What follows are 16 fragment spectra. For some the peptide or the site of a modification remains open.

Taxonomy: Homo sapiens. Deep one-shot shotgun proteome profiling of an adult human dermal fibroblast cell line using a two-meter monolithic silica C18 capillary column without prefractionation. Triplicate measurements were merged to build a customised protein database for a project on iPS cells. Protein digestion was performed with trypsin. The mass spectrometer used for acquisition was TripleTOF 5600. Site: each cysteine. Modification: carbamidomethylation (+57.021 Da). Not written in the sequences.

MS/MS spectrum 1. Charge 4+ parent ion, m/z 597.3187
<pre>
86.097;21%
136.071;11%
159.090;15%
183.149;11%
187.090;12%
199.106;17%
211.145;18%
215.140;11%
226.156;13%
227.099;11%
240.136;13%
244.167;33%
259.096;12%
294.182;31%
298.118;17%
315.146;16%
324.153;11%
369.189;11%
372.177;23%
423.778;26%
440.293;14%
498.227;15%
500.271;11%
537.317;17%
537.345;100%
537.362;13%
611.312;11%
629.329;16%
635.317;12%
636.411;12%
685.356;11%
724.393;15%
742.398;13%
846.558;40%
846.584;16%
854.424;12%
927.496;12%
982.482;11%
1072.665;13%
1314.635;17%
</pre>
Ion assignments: 244.167 (y_2) | 440.293 (y_4) | 537.345 (y_5) | 636.411 (y_6) | 846.558 (y_8) | 423.778 (y_8^2) | 1072.665 (y_10) | 629.329 (b_5) | 742.398 (b_6) | 1314.635 (b_10) | 226.156 (y_2-H2O) | 927.496 (y_16-NH3^2) | 240.136 (b_2-H2O) | 498.227 (b_4-H2O) | 611.312 (b_5-H2O) | 724.393 (b_6-H2O) | 854.424 (b_7-NH3) | 982.482 (b_8-H2O) | 183.149 (internal PL-CO) | 211.145 (internal PL) | 259.096 (internal EE) | 294.182 (internal VPP) | 315.146 (internal WQ) | 372.177 (internal EEL) | 86.097 (L/I immonium) | 159.090 (W immonium)
Putative peptide: EKEELIEEWQPEPLVPPVPK
Confidence in the match: 90%
Mods: none | Precursor mass error: -0.5 ppm | Share of listed intensity explained: 75%

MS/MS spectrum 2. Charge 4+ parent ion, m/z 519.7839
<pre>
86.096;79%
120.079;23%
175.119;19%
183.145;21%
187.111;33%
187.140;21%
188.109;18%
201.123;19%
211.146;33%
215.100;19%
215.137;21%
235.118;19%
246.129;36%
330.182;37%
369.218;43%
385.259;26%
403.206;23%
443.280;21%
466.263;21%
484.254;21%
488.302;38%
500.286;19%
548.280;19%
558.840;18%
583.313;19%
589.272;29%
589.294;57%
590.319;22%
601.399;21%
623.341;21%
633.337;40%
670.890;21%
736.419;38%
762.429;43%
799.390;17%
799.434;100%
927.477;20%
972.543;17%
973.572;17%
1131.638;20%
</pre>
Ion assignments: 175.119 (y_1) | 385.259 (y_3) | 500.286 (y_4) | 558.840 (y_10^2) | 623.341 (y_11^2) | 215.137 (b_2) | 86.096 (L/I immonium)
Putative peptide: TLISGMIDEPHAIVVDPLR
Confidence in the match: 90%
Mods: none | Precursor mass error: -1.0 ppm | Share of listed intensity explained: 18%

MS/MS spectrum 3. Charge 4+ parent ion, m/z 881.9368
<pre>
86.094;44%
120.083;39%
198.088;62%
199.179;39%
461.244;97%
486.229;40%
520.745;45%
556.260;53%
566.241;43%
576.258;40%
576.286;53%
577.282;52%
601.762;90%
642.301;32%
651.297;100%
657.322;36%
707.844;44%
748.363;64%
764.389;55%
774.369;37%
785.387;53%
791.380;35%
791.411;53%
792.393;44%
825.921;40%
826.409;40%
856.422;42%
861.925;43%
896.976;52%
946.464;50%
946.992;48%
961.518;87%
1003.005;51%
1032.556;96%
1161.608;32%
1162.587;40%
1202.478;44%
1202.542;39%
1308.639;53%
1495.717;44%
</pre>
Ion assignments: 657.322 (y_11^2) | 577.282 (y_14^3) | 856.422 (b_7) | 1308.639 (b_11) | 86.094 (L/I immonium) | 120.083 (F immonium)
Putative peptide: AYFFVEVQNIPTCLICKQSMSVSKEYNLR
Confidence in the match: 45%
Close rivals: other, 55%

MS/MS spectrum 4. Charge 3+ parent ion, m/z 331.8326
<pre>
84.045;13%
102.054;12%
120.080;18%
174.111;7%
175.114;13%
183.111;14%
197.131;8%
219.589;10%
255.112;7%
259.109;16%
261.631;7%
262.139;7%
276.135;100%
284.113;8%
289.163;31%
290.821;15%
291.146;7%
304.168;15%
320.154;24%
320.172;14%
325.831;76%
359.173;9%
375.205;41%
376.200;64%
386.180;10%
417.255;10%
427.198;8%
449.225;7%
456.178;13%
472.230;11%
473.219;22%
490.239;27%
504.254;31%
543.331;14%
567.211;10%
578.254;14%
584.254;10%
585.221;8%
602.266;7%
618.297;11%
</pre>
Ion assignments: 289.163 (y_2) | 376.200 (y_3) | 490.239 (y_4) | 276.135 (b_2) | 375.205 (b_3) | 504.254 (b_4) | 618.297 (b_5) | 359.173 (y_3-NH3) | 472.230 (y_4-H2O) | 473.219 (y_4-NH3) | 602.266 (y_5-NH3) | 259.109 (b_2-NH3) | 325.831 (prec-H2O^3) | 84.045 (E-H2O immonium) | 102.054 (E immonium) | 120.080 (F immonium)
Putative peptide: FQVENSNR
Confidence in the match: 98%
Mods: none | Precursor mass error: +8.5 ppm | Share of listed intensity explained: 65%

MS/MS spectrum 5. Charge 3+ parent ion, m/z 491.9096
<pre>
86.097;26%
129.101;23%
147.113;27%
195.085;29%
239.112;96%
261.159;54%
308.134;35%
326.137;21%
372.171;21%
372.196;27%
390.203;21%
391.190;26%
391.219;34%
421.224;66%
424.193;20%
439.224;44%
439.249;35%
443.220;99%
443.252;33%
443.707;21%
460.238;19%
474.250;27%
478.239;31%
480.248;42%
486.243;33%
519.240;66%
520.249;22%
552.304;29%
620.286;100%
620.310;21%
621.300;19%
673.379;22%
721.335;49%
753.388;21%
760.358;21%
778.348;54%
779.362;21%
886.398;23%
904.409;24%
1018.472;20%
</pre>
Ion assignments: 147.113 (y_1) | 261.159 (y_2) | 390.203 (y_3) | 519.240 (y_4) | 620.286 (y_5) | 721.335 (y_6) | 778.348 (y_7) | 239.112 (b_2) | 439.224 (b_4) | 552.304 (b_5) | 753.388 (b_8) | 478.239 (b_10^2) | 129.101 (y_1-H2O) | 760.358 (y_7-H2O) | 424.193 (y_8-H2O^2) | 904.409 (y_9-H2O) | 1018.472 (y_10-NH3) | 308.134 (b_3-H2O) | 421.224 (b_4-H2O) | 486.243 (prec-NH3^3) | 86.097 (L/I immonium)
Putative peptide: THSLLGSGTTEENK
Confidence in the match: 99%
Mods: none | Precursor mass error: -2.5 ppm | Share of listed intensity explained: 61%

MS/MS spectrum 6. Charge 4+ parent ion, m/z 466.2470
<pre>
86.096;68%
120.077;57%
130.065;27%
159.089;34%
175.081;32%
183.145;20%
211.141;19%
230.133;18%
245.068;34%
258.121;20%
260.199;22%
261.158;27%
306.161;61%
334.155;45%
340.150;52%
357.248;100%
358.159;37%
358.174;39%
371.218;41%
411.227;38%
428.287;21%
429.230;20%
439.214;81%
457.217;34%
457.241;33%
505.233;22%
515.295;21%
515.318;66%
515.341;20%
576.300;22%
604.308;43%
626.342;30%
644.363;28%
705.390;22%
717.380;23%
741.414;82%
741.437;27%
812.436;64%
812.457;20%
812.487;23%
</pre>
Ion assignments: 260.199 (y_2) | 357.248 (y_3) | 428.287 (y_4) | 515.318 (y_5) | 644.363 (y_6) | 741.414 (y_7) | 371.218 (y_7^2) | 812.457 (y_8) | 358.159 (b_3) | 604.308 (b_5) | 717.380 (b_6) | 626.342 (y_6-H2O) | 340.150 (b_3-H2O) | 439.214 (b_4-H2O) | 576.300 (a_5) | 261.158 (internal FI) | 306.161 (internal FW-CO) | 334.155 (internal FW) | 86.096 (L/I immonium) | 159.089 (W immonium)
Putative peptide: EDLVFIFWAPESAPLK
Confidence in the match: 99%
Mods: none | Precursor mass error: -3.9 ppm | Share of listed intensity explained: 60%

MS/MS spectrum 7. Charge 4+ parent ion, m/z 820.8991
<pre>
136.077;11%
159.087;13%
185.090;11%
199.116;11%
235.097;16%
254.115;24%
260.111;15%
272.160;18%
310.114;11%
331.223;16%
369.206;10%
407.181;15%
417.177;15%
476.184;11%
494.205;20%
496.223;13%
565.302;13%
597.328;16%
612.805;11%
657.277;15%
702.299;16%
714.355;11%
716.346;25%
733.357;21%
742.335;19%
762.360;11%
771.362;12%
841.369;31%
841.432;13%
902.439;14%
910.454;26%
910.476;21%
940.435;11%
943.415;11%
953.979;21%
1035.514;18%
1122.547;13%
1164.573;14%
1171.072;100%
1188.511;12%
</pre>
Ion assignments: 331.223 (y_2) | 733.357 (y_6) | 910.454 (y_16^2) | 953.979 (y_17^2) | 1035.514 (y_18^2) | 1122.547 (y_20^2) | 1171.072 (y_21^2) | 260.111 (b_2) | 407.181 (b_3) | 494.205 (b_4) | 657.277 (b_5) | 716.346 (y_6-NH3) | 272.160 (internal TVA) | 597.328 (internal PTVALD) | 136.077 (Y immonium)
Putative peptide: VCFSYIAVPSSYSPTVALDYVLDADTDRR
Confidence in the match: 90%
Mods: only the fixed ones | Precursor mass error: -2.6 ppm | Share of listed intensity explained: 50%

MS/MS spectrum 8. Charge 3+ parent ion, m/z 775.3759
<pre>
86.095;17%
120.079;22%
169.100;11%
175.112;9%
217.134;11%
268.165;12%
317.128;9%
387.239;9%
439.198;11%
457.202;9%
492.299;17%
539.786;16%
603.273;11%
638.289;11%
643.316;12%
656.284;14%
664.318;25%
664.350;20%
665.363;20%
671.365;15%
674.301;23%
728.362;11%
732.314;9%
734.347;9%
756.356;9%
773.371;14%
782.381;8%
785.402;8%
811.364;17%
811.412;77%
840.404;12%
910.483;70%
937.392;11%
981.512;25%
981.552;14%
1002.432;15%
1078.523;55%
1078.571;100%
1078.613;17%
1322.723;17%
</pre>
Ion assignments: 492.299 (y_4) | 664.350 (y_6) | 811.412 (y_7) | 910.483 (y_8) | 981.512 (y_9) | 1078.571 (y_10) | 539.786 (y_10^2) | 674.301 (b_6) | 773.371 (b_7) | 1002.432 (b_10) | 656.284 (b_6-H2O) | 756.356 (b_7-NH3) | 169.100 (internal PA) | 268.165 (internal PAV) | 86.095 (L/I immonium) | 120.079 (F immonium)
Putative peptide: VEESTQVGGDPFPAVFGDFLGR
Confidence in the match: 90%
Mods: none | Precursor mass error: -2.7 ppm | Share of listed intensity explained: 57%

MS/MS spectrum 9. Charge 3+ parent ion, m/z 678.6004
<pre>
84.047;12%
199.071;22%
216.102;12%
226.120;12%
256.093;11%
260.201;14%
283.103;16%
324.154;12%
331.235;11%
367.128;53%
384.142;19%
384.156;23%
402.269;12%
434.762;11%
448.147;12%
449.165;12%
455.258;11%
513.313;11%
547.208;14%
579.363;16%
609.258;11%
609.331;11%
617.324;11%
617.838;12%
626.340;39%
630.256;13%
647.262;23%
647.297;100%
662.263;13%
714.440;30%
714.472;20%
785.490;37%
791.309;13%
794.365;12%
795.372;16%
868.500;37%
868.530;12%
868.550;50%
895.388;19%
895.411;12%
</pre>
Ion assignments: 647.297 (y_5) | 324.154 (y_5^2) | 794.365 (y_6) | 895.411 (y_7) | 448.147 (b_4) | 547.208 (b_5) | 630.256 (y_5-NH3)
Putative peptide: TCADVDECSTTFPCSQR
Confidence in the match: 90%
Mods: only the fixed ones | Precursor mass error: -6.4 ppm | Share of listed intensity explained: 22%

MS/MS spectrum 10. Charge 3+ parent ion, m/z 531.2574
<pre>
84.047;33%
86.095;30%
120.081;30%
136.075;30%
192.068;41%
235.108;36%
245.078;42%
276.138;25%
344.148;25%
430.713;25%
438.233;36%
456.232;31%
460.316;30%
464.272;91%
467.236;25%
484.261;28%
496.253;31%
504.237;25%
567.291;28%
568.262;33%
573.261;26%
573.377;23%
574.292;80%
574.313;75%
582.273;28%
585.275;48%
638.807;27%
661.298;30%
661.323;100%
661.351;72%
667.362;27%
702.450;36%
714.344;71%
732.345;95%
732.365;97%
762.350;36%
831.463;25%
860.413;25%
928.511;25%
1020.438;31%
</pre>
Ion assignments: 574.292 (y_6) | 661.323 (y_7) | 430.713 (y_9^2) | 860.413 (b_7) | 438.233 (b_4-H2O) | 568.262 (b_5-NH3) | 714.344 (b_6-H2O) | 86.095 (L/I immonium) | 120.081 (F immonium)
Putative peptide: QLVDEFQASGGVGER
Confidence in the match: 90%
Mods: none | Precursor mass error: -8.4 ppm | Share of listed intensity explained: 26%

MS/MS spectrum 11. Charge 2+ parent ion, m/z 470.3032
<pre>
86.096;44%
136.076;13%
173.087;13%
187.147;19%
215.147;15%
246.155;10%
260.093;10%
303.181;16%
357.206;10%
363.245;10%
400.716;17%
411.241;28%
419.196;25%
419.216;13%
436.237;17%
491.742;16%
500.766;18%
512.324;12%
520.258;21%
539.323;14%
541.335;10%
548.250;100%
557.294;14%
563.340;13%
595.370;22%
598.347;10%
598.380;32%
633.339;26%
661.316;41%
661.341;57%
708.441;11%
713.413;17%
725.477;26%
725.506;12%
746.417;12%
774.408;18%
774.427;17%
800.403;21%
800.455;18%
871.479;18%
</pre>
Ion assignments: 246.155 (y_2) | 725.477 (y_7) | 708.441 (y_7-NH3) | 187.147 (a_2) | 86.096 (L/I immonium)
Putative peptide: TILPVGIAR
Confidence in the match: 90%
Mods: none | Precursor mass error: +0.6 ppm | Share of listed intensity explained: 13%

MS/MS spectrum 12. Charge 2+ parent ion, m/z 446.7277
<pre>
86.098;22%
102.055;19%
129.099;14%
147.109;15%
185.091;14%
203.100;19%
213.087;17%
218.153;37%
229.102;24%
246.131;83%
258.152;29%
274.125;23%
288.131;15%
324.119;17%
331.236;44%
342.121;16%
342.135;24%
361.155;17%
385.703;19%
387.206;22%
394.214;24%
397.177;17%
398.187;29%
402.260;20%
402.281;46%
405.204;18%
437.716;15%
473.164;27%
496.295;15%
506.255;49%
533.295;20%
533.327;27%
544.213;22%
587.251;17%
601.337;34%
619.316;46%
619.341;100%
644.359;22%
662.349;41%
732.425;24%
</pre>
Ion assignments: 405.204 (y_3) | 506.255 (y_4) | 619.341 (y_5) | 732.425 (y_6) | 274.125 (b_2) | 387.206 (b_3) | 258.152 (y_2-H2O) | 601.337 (y_5-H2O) | 246.131 (a_2) | 86.098 (L/I immonium) | 102.055 (E immonium)
Putative peptide: CIITEEK
Confidence in the match: 60%
Close rivals: other, 40%

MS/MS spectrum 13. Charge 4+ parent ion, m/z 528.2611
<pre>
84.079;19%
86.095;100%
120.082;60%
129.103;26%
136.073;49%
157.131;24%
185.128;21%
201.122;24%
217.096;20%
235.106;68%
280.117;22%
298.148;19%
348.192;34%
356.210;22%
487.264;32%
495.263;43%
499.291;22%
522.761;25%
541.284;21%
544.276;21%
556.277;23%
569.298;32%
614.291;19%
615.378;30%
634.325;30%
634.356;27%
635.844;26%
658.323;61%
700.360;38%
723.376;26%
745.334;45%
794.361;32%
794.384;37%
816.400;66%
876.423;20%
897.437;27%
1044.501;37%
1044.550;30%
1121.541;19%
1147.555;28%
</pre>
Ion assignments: 348.192 (y_3) | 495.263 (y_4) | 658.323 (y_5) | 816.400 (y_7) | 1121.541 (y_10) | 544.276 (b_5) | 876.423 (b_9) | 1147.555 (b_12) | 129.103 (y_1-H2O) | 298.148 (b_3-NH3) | 614.291 (b_6-NH3) | 86.095 (L/I immonium) | 120.082 (F immonium) | 136.073 (Y immonium)
Putative peptide: KGEQTSSGTLSAFASYFNSK
Confidence in the match: 90%
Mods: none | Precursor mass error: +6.5 ppm | Share of listed intensity explained: 43%

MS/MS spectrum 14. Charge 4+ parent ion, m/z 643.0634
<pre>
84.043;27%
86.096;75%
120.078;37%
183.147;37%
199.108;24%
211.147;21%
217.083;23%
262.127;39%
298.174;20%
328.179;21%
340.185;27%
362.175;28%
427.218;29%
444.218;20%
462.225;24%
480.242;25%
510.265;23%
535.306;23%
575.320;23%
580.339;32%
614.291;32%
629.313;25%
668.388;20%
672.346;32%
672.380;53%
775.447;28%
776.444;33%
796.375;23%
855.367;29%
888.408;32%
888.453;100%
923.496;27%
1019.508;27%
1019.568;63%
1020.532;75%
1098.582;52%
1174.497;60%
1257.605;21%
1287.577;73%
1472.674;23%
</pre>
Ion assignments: 575.320 (y_4) | 672.380 (y_5) | 888.453 (y_7) | 1098.582 (y_9) | 362.175 (b_3) | 1174.497 (b_10) | 1287.577 (b_11) | 444.218 (y_3-H2O) | 328.179 (y_5-NH3^2) | 427.218 (internal PISE) | 86.096 (L/I immonium) | 120.078 (F immonium)
Putative peptide: VDFALSCHEDLLAPISEPIEWK
Confidence in the match: 90%
Mods: only the fixed ones | Precursor mass error: -12.6 ppm | Share of listed intensity explained: 40%

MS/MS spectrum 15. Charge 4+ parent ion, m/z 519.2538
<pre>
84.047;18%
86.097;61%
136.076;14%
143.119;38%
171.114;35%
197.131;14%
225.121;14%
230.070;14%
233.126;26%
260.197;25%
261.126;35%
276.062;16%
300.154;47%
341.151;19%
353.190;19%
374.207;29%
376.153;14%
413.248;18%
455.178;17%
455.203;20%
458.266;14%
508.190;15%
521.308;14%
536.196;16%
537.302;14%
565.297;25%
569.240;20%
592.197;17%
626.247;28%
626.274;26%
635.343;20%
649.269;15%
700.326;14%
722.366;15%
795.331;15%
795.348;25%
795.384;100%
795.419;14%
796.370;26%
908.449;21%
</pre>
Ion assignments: 260.197 (y_2) | 635.343 (y_5) | 795.384 (y_6) | 908.449 (y_7) | 171.114 (b_2) | 300.154 (b_3) | 143.119 (a_2) | 374.207 (internal PYI) | 376.153 (internal DPY) | 86.097 (L/I immonium) | 136.076 (Y immonium)
Putative peptide: GLELQPQDNNGLCDPYIK
Confidence in the match: 90%
Mods: only the fixed ones | Precursor mass error: +1.2 ppm | Share of listed intensity explained: 43%

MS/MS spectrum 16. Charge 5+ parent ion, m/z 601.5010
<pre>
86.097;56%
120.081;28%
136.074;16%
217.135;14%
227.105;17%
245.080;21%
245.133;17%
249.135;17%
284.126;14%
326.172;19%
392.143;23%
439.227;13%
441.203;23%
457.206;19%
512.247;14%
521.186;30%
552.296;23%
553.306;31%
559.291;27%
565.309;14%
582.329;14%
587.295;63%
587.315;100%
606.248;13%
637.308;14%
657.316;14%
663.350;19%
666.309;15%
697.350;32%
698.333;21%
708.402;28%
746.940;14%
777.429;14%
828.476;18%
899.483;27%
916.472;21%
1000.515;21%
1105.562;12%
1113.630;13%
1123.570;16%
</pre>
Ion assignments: 587.295 (y_5) | 899.483 (y_8) | 1000.515 (y_9) | 1113.630 (y_10) | 697.350 (y_6-H2O) | 698.333 (y_6-NH3) | 457.206 (b_4-H2O) | 657.316 (b_6-H2O) | 326.172 (internal PEV) | 392.143 (internal FED) | 521.186 (internal FEDE) | 559.291 (internal PFLSN) | 86.097 (L/I immonium) | 120.081 (F immonium)
Putative peptide: ETPFLSNPGTNLVFEDEITALQPEVDK
Confidence in the match: 60%
Close rivals: other, 40%